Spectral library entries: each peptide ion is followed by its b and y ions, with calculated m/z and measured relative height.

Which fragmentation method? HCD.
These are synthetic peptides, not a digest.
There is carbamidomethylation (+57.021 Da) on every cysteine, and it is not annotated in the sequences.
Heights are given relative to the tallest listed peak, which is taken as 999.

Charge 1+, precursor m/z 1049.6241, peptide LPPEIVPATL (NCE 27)
211.144 [40] (b2);
401.239 [130] (y4);
437.239 [170] (b4);
500.308 [70] (y5);
550.324 [180] (b5);
649.392 [999] (b6);
746.445 [20] (b7);
817.482 [40] (b8);
839.487 [30] (y8);
918.529 [50] (b9);
936.540 [90] (y9)

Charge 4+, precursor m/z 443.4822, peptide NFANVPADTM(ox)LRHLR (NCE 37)
175.119 [877] (y1);
262.119 [999] (b2);
288.203 [122] (y2);
333.156 [804] (b3);
347.727 [122] (y5++);
409.221 [244] (y10+++);
421.245 [24] (y6++);
425.262 [317] (y3);
447.199 [341] (b4);
471.769 [439] (y7++);
529.282 [414] (y8++);
546.267 [219] (b5);
564.801 [779] (y9++);
613.327 [585] (y10++)

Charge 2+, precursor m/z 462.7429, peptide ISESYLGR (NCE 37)
175.119 [180] (y1);
201.123 [100] (b2);
232.140 [130] (y2);
345.224 [130] (y3);
508.288 [130] (y4);
580.261 [10] (b5);
595.320 [519] (y5);
724.362 [420] (y6);
811.394 [999] (y7)

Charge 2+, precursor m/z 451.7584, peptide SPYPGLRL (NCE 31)
132.102 [20] (y1);
185.092 [230] (b2);
278.184 [160] (y5++);
348.155 [50] (b3);
359.716 [30] (y6++);
401.287 [10] (y3);
408.242 [20] (y7++);
458.309 [100] (y4);
555.361 [999] (y5);
718.425 [260] (y6);
815.477 [20] (y7)

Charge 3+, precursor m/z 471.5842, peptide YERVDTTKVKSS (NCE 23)
106.050 [80] (y1);
193.082 [130] (y2);
274.674 [90] (y5++);
293.113 [30] (b2);
321.177 [40] (y3);
325.198 [100] (y6++);
332.158 [50] (b5++);
375.721 [999] (y7++);
382.682 [50] (b6++);
420.245 [170] (y4);
449.214 [10] (b3);
497.254 [70] (b8++);
546.788 [80] (b9++);
548.340 [140] (y5);
560.820 [90] (y10++);
610.835 [230] (b10++);
625.341 [100] (y11++);
649.388 [50] (y6);
654.351 [120] (b11++);
663.310 [390] (b5);
750.436 [10] (y7);
764.357 [50] (b6);
865.405 [70] (b7);
993.500 [20] (b8)

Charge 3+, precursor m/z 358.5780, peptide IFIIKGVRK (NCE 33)
147.113 [410] (y1);
230.156 [60] (y4++);
261.160 [350] (b2);
294.203 [110] (y5++);
350.745 [130] (y6++);
402.282 [20] (y3);
407.287 [70] (y7++);
459.304 [999] (y4);
480.821 [100] (y8++);
587.399 [989] (y5);
672.444 [20] (b6);
700.483 [759] (y6);
813.567 [50] (y7)